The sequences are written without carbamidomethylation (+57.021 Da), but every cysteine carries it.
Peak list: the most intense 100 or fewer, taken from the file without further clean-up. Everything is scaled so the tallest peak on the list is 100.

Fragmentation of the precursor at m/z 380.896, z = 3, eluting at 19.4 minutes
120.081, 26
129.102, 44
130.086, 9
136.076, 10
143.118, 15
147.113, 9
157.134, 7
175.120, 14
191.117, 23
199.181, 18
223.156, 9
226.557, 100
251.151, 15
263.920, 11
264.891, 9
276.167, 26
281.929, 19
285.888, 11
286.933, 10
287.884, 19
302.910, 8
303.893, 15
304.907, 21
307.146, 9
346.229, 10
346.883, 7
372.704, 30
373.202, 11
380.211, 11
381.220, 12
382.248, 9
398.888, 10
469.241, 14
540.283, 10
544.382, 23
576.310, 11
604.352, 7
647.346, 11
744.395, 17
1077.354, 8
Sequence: LLVAPAKGDTR
Confidence: firm
Formula: C50H89N15O15
Explained intensity: 23%
Cleavages seen: 5 of 10
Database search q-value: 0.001
Precursor neutral mass: 1139.666 Da
Order not shown by the fragments: L1-A4, K7-D9
Ions assigned: 372.704 is y7++ | 276.167 is y2 | 199.181 is a2 | 744.395 is y7 | 469.241 is int. PAKGD | 175.120 is y1 | 647.346 is y6 | 373.202 is y7++ M+1 | 576.310 is y5

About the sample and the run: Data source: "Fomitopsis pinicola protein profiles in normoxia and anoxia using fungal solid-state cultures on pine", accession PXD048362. Biological source: Fomitopsis pinicola. The digestion used trypsin. Acquisition was done on Orbitrap Exploris 480.